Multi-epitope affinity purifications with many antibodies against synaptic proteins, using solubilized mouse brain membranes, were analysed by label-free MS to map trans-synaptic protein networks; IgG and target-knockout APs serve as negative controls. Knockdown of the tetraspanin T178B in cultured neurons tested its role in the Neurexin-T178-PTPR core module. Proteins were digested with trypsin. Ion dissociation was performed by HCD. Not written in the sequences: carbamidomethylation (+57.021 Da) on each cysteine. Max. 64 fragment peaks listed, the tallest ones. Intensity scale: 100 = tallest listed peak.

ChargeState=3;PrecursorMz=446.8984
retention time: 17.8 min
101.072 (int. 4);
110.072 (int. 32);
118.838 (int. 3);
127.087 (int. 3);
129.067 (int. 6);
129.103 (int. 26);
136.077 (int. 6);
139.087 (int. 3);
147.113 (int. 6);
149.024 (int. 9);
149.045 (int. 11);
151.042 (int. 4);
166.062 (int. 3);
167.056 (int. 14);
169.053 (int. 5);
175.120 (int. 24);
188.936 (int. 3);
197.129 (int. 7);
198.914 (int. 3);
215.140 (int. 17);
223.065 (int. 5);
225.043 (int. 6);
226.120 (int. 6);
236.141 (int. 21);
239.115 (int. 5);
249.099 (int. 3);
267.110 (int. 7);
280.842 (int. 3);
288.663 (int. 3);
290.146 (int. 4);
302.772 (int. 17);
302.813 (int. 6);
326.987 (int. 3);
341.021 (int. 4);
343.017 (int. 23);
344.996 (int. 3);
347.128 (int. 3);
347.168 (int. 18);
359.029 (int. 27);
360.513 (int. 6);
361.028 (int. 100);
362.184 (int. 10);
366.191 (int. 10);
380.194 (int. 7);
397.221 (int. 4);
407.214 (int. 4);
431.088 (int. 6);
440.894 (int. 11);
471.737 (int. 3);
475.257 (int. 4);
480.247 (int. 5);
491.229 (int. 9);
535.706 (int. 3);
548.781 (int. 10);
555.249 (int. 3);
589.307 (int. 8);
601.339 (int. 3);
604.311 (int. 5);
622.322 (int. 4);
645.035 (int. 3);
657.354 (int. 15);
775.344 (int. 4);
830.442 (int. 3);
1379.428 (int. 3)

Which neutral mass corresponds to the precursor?
1337.673 Da, i.e. (m/z − 1.00728) × 3.

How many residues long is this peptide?
Length: 11 residues.

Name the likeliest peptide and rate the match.
#1 EIHELQNKGDR (99%)

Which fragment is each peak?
[(101.072, "imm Q"), (110.072, "imm H"), (175.120, "y1"), (215.140, "a2"), (290.146, "y2"), (347.168, "y3"), (362.184, "b3-H2O"), (366.191, "y9^3"), (380.194, "b3"), (407.214, "y7-NH3^2"), (440.894, "p-H2O^3"), (471.737, "y8-NH3^2"), (480.247, "y8^2"), (491.229, "b4-H2O"), (548.781, "y9^2"), (589.307, "y5"), (604.311, "b5-H2O"), (622.322, "b5"), (830.442, "y7")]